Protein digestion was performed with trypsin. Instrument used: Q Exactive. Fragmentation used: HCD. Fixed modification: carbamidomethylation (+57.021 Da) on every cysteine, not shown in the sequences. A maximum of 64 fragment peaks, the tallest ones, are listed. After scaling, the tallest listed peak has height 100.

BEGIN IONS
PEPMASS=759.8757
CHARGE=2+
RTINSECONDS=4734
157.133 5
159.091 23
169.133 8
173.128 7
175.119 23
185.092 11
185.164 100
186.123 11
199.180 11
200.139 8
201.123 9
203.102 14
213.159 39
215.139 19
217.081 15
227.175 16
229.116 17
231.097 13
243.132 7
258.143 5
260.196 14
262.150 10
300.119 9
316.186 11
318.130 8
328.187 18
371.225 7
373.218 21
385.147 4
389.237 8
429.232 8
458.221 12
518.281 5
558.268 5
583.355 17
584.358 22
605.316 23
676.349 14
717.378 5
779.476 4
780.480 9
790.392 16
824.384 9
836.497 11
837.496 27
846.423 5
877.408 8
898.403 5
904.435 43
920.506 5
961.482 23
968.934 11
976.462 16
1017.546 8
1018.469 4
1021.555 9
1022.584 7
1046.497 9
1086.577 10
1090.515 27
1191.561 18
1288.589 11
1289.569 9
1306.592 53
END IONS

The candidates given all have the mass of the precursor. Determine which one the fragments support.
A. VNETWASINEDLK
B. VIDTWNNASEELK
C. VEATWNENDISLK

B, which is VIDTWNNASEELK. Matches (b and y ions) = 1 for A, 13 for B and 2 for C.

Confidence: firm, 99%
Fragment matches:
159.091  imm(W)
185.164  a2
201.123  int ID-CO
213.159  b2
215.139  int EL-CO
217.081  int DT
229.116  int ID
243.132  int EL
260.196  y2
328.187  b3
371.225  y3-H2O
389.237  y3
429.232  b4
518.281  y4
605.316  y5
676.349  y6
790.392  y7
904.435  y8
1090.515  y9
1191.561  y10
1288.589  y11-H2O
1289.569  y11-NH3
1306.592  y11